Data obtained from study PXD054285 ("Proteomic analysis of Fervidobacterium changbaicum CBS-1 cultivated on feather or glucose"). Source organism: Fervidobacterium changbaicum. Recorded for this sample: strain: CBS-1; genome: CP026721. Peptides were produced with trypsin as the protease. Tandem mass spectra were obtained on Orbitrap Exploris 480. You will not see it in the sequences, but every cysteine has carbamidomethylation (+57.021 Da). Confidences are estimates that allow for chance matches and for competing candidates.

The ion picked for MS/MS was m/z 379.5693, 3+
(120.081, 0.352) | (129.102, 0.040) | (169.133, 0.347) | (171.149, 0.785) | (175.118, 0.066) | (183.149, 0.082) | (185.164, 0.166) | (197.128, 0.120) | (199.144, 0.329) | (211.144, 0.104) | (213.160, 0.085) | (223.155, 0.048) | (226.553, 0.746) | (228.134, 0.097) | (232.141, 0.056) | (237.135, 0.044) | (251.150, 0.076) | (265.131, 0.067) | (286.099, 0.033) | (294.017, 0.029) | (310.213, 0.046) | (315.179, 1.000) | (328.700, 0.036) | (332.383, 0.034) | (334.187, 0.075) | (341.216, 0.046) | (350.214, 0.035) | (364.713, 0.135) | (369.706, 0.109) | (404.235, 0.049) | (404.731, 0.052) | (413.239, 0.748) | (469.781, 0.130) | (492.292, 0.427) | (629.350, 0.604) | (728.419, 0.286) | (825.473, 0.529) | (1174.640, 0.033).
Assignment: VVIPVHLFGR (very high)
Modifications: none; Share of listed intensity explained: 83%; Bond coverage: 7 of 9; Organism: Fervidobacterium changbaicum; Order not fixed by the main ion series: L7-F8
Annotation: 120.081: imm F, 169.133: int(PV-CO), 171.149: a2, 175.118: y1, 183.149: int(IP-CO), 185.164: int(VI-CO), 197.128: int(PV), 199.144: b2, 211.144: int(IP), 213.160: int(VI), 223.155: int(HL-CO), 232.141: y2, 237.135: int(VH), 251.150: int(HL), 310.213: int(VIP), 315.179: y5(2+), 334.187: int(PVH), 364.713: y6(2+), 404.731: y7-NH3(2+), 413.239: y7(2+), 469.781: y8(2+), 492.292: y4, 629.350: y5, 728.419: y6, 825.473: y7